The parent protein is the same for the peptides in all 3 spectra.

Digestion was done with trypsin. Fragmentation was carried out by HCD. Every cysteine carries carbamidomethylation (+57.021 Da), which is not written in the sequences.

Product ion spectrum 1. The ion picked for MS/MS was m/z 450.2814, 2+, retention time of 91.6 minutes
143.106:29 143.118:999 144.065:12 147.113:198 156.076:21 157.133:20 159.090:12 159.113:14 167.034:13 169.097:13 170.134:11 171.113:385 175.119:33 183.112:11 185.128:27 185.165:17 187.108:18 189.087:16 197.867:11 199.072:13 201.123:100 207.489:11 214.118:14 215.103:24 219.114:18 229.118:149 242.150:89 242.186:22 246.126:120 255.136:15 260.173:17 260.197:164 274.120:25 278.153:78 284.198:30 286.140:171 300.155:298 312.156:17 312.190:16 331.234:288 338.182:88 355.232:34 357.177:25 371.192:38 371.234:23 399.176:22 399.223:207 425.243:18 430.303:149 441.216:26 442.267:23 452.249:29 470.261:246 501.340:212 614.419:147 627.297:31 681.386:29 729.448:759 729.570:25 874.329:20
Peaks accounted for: 143.118 = a2 | 147.113 = y1 | 157.133 = int(LA-CO) | 171.113 = b2 | 185.128 = int(LA) | 187.108 = int(VD-CO) | 201.123 = int(DL-CO) | 215.103 = int(VD) | 229.118 = int(DL) | 242.150 = int(AVA) | 242.186 = y2-H2O | 260.197 = y2 | 284.198 = int(LAV) | 286.140 = b3 | 300.155 = int(DLA) | 331.234 = y3 | 355.232 = int(LAVA) | 399.223 = b4 | 430.303 = y4 | 442.267 = a5 | 452.249 = b5-H2O | 470.261 = b5 | 501.340 = y5 | 614.419 = y6 | 729.448 = y7
Shortlist: {"AVDLAVALK": 0.99}

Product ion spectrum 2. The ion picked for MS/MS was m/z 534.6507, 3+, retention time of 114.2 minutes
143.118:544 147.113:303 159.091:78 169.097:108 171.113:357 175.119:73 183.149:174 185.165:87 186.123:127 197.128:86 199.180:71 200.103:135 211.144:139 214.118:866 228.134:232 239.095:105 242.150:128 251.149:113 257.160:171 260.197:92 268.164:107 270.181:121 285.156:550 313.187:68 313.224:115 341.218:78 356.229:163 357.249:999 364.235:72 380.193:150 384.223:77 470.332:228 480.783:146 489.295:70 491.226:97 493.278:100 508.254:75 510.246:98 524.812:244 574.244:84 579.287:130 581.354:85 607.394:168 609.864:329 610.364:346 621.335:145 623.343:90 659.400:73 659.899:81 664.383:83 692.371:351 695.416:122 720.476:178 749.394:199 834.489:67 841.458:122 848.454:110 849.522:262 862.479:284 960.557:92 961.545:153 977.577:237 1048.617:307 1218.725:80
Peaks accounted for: 143.118 = int(VA-CO) | 147.113 = y1 | 171.113 = int(VA) | 183.149 = int(IP-CO) | 186.123 = a3 | 200.103 = int(AQ) | 211.144 = int(IP) | 214.118 = b3 | 228.134 = int(GVA) | 242.150 = int(GLA) | 251.149 = int(LH) | 257.160 = a4 | 260.197 = y2 | 270.181 = int(VAV) | 285.156 = b4 | 313.187 = int(LAQ) | 341.218 = int(AVGL) | 356.229 = a5 | 357.249 = y3 | 364.235 = int(LHI) | 380.193 = int(ELH) | 384.223 = b5 | 470.332 = y4 | 480.783 = y8-NH3^2+ | 489.295 = y8^2+ | 493.278 = int(ELHI) | 508.254 = int(QELH) | 524.812 = y9^2+ | 581.354 = y10^2+ | 607.394 = y5 | 609.864 = y11^2+ | 610.364 = y11^2+ isotope | 623.343 = b13^2+ | 659.400 = y12^2+ | 659.899 = y12^2+ isotope | 720.476 = y6 | 849.522 = y7 | 960.557 = y8-NH3 | 977.577 = y8 | 1048.617 = y9 | 1218.725 = y11
Shortlist: {"GGVAVGLAQELHIPIK": 0.99}

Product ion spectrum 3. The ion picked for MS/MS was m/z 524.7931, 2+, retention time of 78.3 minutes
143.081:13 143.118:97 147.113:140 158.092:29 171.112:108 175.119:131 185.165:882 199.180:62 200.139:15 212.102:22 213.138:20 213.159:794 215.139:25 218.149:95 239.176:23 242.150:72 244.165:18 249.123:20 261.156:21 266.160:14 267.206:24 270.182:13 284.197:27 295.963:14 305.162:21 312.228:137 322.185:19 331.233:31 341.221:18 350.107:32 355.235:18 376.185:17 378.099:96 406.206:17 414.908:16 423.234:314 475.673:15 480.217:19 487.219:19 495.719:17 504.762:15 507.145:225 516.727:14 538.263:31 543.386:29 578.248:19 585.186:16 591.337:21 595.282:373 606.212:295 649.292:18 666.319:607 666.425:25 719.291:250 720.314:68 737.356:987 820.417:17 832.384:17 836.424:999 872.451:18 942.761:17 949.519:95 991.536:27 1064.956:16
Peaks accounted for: 143.081 = int(AA) | 143.118 = int(VA-CO) | 158.092 = y1-NH3 | 171.112 = int(VA) | 175.119 = y1 | 185.165 = a2 | 213.159 = b2 | 242.150 = int(VAA) | 249.123 = int(TF) | 284.197 = int(LVA) | 305.162 = y2-NH3 | 312.228 = b3 | 322.185 = y2 | 355.235 = int(LVAA) | 406.206 = y3-NH3 | 423.234 = y3 | 538.263 = y4 | 595.282 = y5 | 649.292 = y6-NH3 | 666.319 = y6 | 737.356 = y7 | 836.424 = y8
Shortlist: {"VLVAAGDTFR": 0.99}

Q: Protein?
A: Signal recognition particle receptor FtsY (ftsY, A0A1Z3NAD6, Bdellovibrio bacteriovorus).

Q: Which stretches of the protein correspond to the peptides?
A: AVDLAVALK (96-104), VLVAAGDTFR (232-241), GGVAVGLAQELHIPIK (362-377).

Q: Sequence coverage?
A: They account for 35 of the protein's 402 residues (9%).